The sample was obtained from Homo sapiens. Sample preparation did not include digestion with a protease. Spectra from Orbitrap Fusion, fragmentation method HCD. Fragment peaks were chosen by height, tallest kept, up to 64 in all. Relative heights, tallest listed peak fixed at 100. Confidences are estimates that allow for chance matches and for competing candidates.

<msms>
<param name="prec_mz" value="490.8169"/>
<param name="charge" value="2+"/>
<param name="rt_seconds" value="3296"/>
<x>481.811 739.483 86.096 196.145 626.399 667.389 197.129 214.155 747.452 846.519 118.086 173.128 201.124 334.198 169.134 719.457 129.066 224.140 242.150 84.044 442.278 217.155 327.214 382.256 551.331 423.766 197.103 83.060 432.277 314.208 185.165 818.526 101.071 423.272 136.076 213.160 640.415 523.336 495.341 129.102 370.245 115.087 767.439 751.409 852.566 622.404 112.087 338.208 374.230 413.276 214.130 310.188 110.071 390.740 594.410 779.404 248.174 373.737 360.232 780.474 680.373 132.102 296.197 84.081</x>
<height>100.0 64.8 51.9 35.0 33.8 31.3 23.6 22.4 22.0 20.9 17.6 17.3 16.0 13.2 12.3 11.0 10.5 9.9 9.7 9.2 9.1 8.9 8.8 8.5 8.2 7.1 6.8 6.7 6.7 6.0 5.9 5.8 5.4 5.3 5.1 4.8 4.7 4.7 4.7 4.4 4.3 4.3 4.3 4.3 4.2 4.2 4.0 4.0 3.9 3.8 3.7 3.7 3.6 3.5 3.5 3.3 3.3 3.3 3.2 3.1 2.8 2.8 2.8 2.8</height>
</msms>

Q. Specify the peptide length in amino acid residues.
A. 9 residues long.

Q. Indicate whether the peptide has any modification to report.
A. No, there is none to report.

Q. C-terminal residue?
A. It is valine (V).

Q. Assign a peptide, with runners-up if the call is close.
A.
1. QIIGRPVVV - confident

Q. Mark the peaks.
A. {"84.044": "imm Q-17", "86.096": "imm L/I", "101.071": "a1", "112.087": "imm R-17", "118.086": "y1", "169.134": "PV-28 internal", "197.129": "PV internal", "214.130": "GR internal", "214.155": "a2", "217.155": "y2", "224.140": "b2-18", "242.150": "b2", "296.197": "PVV internal", "327.214": "IGR internal", "338.208": "b3-17", "370.245": "y7^2", "373.737": "b7-18^2", "374.230": "b7-17^2", "413.276": "y4", "423.272": "b8-18^2", "423.766": "b8-17^2", "432.277": "b8^2", "481.811": "prec-18^2", "551.331": "b5-17", "626.399": "y6", "739.483": "y7", "747.452": "b7-17", "846.519": "b8-17", "852.566": "y8"}

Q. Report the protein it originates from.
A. U6 snRNA-associated Sm-like protein LSm6 (LSM6, P62312), residues 14 to 22.